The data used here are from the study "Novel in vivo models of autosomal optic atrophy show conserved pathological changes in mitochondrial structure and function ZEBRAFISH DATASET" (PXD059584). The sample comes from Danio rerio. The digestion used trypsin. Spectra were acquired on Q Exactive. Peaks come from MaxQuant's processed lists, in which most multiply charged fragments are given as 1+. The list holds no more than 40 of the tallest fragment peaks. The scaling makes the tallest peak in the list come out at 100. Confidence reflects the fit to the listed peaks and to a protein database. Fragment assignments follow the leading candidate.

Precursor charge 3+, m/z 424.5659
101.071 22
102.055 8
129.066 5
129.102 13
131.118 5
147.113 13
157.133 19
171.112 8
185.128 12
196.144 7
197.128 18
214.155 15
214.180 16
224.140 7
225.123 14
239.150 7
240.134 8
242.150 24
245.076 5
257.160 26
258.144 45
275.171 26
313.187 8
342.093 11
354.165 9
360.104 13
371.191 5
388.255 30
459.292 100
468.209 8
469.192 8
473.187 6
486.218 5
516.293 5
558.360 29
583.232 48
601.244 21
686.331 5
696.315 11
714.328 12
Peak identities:
101.071	a1+
102.055	Imm-E
129.102	y1-H2O+
147.113	y1+
157.133	internal AL-CO
171.112	internal VA
185.128	internal AL
214.155	a2+
224.140	b2-H2O+
225.123	b2-NH3+
242.150	b2+
245.076	internal ED
257.160	y2-H2O+
258.144	y2-NH3+
275.171	y2+
313.187	internal ALQ
342.093	internal EDD-H2O
354.165	b3-NH3+
360.104	internal EDD
371.191	b3+
388.255	y3+
459.292	y4+
468.209	b4-H2O+
469.192	b4-NH3+
473.187	internal LEDD
486.218	b4+
558.360	y5+
583.232	b5-H2O+
601.244	b5+
686.331	a6+
696.315	b6-H2O+
714.328	b6+
Leading candidate: QLEDDLVALQK (confident, 99%)
Elemental formula: C55H94N14O20
Intensity explained: 89%
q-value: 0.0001
Protein: Tropomyosin alpha-1 chain (tpma, P13104)
Protein's organism: Danio rerio
Measured neutral mass: 1270.676 Da
Order taken from the database: Q1-L2